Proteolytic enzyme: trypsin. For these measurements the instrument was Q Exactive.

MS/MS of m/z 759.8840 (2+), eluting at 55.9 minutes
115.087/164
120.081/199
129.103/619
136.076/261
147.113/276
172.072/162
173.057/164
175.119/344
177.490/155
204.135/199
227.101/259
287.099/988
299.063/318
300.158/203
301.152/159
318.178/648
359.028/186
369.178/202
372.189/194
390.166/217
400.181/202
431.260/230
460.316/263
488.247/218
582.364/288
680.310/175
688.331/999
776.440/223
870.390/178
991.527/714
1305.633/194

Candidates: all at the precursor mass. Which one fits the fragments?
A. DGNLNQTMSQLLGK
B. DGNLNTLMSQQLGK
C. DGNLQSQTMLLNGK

C, DGNLQSQTMLLNGK. Ion types: b and y; matched: 6 for A, 5 for B and 9 for C.

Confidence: confident
Peaks accounted for: {"129.103": "y1-H2O", "147.113": "y1", "173.057": "b2", "204.135": "y2", "287.099": "b3", "301.152": "y3-NH3", "318.178": "y3", "372.189": "a4", "400.181": "b4", "431.260": "y4", "776.440": "y7", "991.527": "y9"}